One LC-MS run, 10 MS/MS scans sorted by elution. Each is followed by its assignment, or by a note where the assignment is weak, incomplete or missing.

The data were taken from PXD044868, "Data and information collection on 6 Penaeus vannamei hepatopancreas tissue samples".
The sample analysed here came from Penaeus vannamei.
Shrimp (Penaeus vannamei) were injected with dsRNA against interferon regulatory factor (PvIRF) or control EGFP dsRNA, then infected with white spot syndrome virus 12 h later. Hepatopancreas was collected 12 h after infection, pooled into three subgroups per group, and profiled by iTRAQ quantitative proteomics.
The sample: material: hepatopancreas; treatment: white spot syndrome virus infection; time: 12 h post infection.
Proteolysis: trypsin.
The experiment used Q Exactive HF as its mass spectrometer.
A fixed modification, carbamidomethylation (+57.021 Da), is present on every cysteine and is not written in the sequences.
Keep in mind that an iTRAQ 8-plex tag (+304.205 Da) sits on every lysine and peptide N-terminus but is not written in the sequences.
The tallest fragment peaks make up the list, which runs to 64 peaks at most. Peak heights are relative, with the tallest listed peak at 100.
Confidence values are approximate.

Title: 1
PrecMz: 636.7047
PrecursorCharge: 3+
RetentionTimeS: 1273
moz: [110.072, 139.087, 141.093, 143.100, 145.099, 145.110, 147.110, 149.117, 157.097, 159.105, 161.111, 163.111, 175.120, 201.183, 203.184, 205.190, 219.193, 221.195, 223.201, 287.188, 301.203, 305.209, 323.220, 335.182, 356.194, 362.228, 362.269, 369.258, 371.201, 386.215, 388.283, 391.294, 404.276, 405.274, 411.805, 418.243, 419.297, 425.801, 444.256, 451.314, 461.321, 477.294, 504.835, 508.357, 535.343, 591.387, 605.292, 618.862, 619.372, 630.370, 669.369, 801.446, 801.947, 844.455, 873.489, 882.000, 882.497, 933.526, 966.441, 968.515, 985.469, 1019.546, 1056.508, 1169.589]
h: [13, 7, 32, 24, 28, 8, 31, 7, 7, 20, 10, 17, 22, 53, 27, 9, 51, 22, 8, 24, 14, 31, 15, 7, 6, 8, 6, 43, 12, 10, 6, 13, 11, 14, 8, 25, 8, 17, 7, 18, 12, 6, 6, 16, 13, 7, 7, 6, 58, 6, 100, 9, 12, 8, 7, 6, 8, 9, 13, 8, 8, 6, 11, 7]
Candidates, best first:
* KIASNDPQAPTR via the M+2 peak - firm, 99%
Formula: C68[13C]14H140N24[15N]2O25
Calculated mass: 1905.0893 Da
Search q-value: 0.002
Matched peaks:
mz,ion
175.120,y1
335.182,y6++
356.194,y3-NH3
369.258,b1++
425.801,b2++
444.256,y4
461.321,b3++
504.835,b4++
619.372,b6++
630.370,prec-NH3+++
669.369,y6
985.469,y9
1056.508,y10
1169.589,y11

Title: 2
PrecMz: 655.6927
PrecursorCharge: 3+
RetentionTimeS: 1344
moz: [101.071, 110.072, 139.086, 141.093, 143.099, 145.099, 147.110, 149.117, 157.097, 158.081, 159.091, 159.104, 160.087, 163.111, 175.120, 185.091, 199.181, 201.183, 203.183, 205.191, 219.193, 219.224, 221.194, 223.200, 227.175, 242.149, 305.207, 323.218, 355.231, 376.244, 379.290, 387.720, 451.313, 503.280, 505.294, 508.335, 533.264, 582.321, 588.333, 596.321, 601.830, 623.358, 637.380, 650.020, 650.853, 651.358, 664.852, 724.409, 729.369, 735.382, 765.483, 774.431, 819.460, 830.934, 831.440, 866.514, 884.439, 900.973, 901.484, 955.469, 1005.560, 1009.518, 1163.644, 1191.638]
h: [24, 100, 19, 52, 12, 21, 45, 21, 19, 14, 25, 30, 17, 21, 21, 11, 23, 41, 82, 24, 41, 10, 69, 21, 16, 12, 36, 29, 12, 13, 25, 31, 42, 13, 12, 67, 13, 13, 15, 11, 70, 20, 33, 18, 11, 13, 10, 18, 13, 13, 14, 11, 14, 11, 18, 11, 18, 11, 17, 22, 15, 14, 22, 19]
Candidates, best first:
* RTQEVSWHEGK - firm, 98%
Formula: C72[13C]14H137N25[15N]2O25
Calculated mass: 1964.0689 Da
Precursor error: -6.4 ppm
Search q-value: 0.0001
Specificity: one end was not made by the enzyme
Matched peaks:
mz,ion
101.071,imm Q
110.072,imm H
159.091,imm W
387.720,y4++
451.313,y1
503.280,b6++
508.335,y2
596.321,b7++
637.380,y3
650.020,prec-NH3+++
664.852,b8++
729.369,b9++
774.431,y4
819.460,b4
901.484,b5-NH3
1005.560,b6
1163.644,a7
1191.638,b7

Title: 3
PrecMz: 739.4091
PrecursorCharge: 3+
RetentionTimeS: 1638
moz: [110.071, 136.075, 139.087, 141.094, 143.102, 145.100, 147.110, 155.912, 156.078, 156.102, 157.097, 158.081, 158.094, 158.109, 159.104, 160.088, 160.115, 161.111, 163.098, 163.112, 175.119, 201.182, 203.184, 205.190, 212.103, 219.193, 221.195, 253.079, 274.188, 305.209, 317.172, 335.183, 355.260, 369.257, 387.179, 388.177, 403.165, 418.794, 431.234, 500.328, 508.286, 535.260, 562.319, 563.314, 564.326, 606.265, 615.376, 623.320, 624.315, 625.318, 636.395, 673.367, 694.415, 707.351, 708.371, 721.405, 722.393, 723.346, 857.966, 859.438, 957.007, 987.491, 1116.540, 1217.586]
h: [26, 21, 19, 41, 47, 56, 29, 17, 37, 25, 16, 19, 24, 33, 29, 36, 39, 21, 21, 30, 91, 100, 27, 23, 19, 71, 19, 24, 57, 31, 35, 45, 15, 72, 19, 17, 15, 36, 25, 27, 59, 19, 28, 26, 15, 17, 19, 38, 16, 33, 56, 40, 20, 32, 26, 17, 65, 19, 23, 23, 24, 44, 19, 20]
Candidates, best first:
* KVYTEGAGEGNVEVR - firm, 99%
Formula: C82[13C]14H158N26[15N]2O31
Calculated mass: 2215.2058 Da
Precursor error: -0.2 ppm
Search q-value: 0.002
Specificity: one end was not made by the enzyme
Matched peaks:
mz,ion
136.075,imm Y
158.094,y1-NH3
175.119,y1
274.188,y2
369.257,b1++
418.794,b2++
500.328,b3++
615.376,b5++
673.367,y6
857.966,b11++
859.438,y8
987.491,y10
1116.540,y11
1217.586,y12

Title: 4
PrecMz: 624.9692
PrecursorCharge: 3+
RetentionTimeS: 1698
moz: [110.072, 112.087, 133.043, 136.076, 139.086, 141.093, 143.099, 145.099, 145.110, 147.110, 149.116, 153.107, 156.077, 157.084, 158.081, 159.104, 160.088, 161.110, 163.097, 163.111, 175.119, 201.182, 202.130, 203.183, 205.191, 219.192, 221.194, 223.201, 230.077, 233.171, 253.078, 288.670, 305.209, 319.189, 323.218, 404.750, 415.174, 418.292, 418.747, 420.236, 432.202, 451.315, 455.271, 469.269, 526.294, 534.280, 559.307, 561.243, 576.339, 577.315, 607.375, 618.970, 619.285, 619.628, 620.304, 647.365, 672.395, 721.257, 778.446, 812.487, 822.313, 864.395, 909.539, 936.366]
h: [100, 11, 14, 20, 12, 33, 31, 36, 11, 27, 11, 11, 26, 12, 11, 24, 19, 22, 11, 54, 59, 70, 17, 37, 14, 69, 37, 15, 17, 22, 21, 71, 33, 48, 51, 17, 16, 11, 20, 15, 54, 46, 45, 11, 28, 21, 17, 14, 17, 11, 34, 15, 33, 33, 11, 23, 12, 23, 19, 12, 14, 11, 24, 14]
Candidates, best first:
* RDIFTNTCEPCR - firm, 98%
Formula: C70[13C]7H125N24[15N]O25S2
Calculated mass: 1871.8925 Da
Precursor error: -3.6 ppm
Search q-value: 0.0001
Specificity: one end was not made by the enzyme
Matched peaks:
mz,ion
112.087,imm R-NH3
133.043,imm C(cam)
175.119,y1
288.670,b2++
305.209,tag ion
415.174,y3-NH3
418.747,b4++
432.202,y3
469.269,b5++
526.294,b6++
559.307,b2-NH3
561.243,y4
576.339,b2
618.970,prec-H2O+++
619.285,prec-NH3+++
672.395,b3-NH3
822.313,y6
936.366,y7

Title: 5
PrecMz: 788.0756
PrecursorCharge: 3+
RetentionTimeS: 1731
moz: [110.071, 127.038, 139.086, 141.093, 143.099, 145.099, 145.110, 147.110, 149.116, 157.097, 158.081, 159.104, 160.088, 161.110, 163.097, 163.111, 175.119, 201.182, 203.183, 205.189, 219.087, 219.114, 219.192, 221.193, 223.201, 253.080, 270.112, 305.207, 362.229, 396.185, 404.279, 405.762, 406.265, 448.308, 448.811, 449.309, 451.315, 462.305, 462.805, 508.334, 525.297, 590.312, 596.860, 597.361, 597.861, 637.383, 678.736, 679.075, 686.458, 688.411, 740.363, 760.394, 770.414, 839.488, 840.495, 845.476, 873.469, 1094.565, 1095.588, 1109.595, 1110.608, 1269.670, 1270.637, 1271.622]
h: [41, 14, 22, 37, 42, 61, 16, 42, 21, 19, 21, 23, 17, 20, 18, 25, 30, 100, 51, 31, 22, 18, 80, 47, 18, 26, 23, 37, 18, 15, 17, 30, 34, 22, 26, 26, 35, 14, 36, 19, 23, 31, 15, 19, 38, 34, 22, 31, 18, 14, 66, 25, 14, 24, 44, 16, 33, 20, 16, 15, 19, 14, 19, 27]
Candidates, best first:
* NGNP[Oxidation]GLP[Oxidation]GPAGPSGLP[Oxidation]GPP[Oxidation]GQR - speculative, 30%
Matched peaks:
mz,ion
175.119,y1
590.312,b3
740.363,y7
760.394,b5
845.476,a6
873.469,b6
1094.565,y11

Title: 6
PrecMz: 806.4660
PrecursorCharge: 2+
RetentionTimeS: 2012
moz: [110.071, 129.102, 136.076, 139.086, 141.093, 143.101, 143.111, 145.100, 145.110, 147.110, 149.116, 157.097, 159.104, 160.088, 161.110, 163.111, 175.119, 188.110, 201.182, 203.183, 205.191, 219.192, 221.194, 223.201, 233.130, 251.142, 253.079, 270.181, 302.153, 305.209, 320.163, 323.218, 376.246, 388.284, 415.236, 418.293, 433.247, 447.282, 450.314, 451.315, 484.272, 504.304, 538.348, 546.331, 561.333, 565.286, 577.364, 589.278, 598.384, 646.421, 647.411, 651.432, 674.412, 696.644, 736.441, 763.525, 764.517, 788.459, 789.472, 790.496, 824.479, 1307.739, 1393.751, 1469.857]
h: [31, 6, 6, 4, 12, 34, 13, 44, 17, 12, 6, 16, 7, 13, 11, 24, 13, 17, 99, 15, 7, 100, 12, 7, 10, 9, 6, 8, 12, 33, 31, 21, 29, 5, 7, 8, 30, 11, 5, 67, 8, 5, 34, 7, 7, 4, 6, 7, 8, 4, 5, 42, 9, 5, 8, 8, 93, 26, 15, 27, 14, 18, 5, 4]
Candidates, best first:
* AAGGLNPEFK - good, 90%
Formula: C59[13C]14H118N18[15N]2O20
Calculated mass: 1610.9242 Da
Precursor error: -4.2 ppm
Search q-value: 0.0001
Specificity: one end was not made by the enzyme
Matched peaks:
mz,ion
305.209,tag ion
376.246,b1
447.282,b2
451.315,y1
504.304,b3
561.333,b4
598.384,y2
674.412,b5
788.459,b6
824.479,y4

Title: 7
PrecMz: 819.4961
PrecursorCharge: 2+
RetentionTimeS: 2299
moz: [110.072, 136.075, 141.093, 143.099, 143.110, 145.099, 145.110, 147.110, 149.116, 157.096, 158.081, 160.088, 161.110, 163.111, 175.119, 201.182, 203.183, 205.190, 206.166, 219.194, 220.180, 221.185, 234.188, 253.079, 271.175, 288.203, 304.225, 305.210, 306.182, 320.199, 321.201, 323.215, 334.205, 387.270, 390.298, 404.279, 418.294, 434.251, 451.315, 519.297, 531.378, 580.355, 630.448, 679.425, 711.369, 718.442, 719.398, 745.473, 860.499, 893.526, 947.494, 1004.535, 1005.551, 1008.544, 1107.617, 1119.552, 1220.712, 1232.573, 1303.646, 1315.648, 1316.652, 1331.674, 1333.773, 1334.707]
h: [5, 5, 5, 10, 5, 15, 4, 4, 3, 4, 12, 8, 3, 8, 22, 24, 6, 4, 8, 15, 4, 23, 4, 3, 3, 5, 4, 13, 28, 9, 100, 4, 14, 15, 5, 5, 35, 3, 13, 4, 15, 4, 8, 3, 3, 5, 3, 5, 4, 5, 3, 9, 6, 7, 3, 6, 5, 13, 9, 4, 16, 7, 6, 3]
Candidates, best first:
* IIVN[Deamidated]DVVEK - firm, 99%
Formula: C60[13C]14H128N16[15N]2O22
Calculated mass: 1636.9861 Da
Precursor error: -5.2 ppm
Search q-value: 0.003
Matched peaks:
mz,ion
305.210,tag ion
390.298,a1
418.294,b1
451.315,y1
531.378,b2
580.355,y2
630.448,b3
679.425,y3
745.473,b4
860.499,b5
893.526,y5
1008.544,y6
1107.617,y7
1220.712,y8

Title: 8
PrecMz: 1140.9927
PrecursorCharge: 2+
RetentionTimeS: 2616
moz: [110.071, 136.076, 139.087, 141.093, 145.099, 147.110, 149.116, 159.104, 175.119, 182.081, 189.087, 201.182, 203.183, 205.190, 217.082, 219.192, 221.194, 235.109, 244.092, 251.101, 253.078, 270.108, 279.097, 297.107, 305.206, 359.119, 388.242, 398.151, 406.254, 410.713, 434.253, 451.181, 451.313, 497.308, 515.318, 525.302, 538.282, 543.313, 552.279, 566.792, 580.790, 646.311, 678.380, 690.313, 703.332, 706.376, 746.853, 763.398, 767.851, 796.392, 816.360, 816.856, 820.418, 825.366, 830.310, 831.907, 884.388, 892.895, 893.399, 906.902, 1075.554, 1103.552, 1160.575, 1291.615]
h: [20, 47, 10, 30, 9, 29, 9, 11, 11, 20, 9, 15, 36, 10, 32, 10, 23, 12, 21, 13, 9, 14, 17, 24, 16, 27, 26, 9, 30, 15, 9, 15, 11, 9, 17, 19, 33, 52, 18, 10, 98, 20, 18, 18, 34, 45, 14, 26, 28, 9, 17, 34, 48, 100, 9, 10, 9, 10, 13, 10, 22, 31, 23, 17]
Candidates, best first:
* THYGGPWGMNEDYATDY - firm, 99%
Formula: C95[13C]7H137N24[15N]O33S
Calculated mass: 2279.9737 Da
Precursor error: -1.2 ppm
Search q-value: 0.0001
Specificity: one end was not made by the enzyme
Matched peaks:
mz,ion
110.071,imm H
136.076,imm Y
182.081,y1
189.087,internal TD-CO
217.082,internal TD
235.109,internal YA
244.092,internal NE
279.097,y2-H2O
297.107,y2
359.119,internal NED
398.151,y3
406.254,b1
451.181,y4-H2O
515.318,a2
525.302,b2-H2O
543.313,b2
580.790,b8++
646.311,b9++
678.380,a3
703.332,b10++
706.376,b3
763.398,b4
767.851,b11++
816.360,b12-H2O++
816.856,b12-NH3++
820.418,b5
825.366,b12++
906.902,b13++
1075.554,a7
1103.552,b7
1160.575,b8
1291.615,b9

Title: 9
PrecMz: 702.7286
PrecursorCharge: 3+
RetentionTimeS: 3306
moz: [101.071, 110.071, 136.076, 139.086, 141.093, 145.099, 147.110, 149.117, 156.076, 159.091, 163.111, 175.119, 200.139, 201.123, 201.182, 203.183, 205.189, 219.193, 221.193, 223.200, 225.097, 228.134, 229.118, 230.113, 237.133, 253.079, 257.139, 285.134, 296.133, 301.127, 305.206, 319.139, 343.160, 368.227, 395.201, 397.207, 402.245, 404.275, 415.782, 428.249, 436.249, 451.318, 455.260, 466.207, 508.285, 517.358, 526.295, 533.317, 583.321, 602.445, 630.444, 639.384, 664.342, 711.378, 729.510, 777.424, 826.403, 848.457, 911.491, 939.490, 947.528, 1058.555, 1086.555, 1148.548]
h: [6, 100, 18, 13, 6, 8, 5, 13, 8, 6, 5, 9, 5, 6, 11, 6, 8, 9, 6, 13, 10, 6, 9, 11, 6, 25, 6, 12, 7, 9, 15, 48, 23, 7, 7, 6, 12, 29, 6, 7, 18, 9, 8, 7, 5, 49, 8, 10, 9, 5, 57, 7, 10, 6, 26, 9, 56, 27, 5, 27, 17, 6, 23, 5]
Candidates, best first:
* VLLVTQSGDSYLASHVI - firm, 99%
Formula: C88[13C]7H156N23[15N]O29
Calculated mass: 2105.1675 Da
Precursor error: -1.7 ppm
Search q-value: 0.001
Specificity: one end was not made by the enzyme
Matched peaks:
mz,ion
101.071,imm Q
110.071,imm H
136.076,imm Y
228.134,y4++
296.133,internal ASH
368.227,y3
395.201,internal ASHV
404.275,b1
455.260,y4
508.285,y5-H2O
517.358,b2
526.295,y5
602.445,a3
630.444,b3
639.384,y6
729.510,b4
1148.548,y11

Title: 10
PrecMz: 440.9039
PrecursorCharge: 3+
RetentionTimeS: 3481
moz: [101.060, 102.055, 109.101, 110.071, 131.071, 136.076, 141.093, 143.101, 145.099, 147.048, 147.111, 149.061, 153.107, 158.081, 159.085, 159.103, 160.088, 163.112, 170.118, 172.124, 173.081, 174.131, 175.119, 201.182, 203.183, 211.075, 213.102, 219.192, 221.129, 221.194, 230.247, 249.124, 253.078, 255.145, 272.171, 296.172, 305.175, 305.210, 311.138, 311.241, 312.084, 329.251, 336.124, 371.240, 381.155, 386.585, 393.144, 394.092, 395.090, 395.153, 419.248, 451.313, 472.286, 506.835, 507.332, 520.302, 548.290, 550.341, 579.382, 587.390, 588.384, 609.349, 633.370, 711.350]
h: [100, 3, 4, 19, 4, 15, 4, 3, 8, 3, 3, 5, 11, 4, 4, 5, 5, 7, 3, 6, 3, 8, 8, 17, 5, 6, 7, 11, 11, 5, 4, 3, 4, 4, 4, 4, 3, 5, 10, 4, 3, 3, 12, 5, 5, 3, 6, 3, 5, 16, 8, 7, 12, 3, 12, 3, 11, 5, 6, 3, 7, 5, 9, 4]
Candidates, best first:
* NEYHIPSR via the M+1 peak - speculative, 30%
Matched peaks:
mz,ion
102.055,imm E
110.071,imm H
136.076,imm Y
175.119,y1
296.172,y5-H2O++
305.175,y5++
305.210,tag ion
419.248,b1
472.286,y4
520.302,a2
548.290,b2
609.349,y5
711.350,b3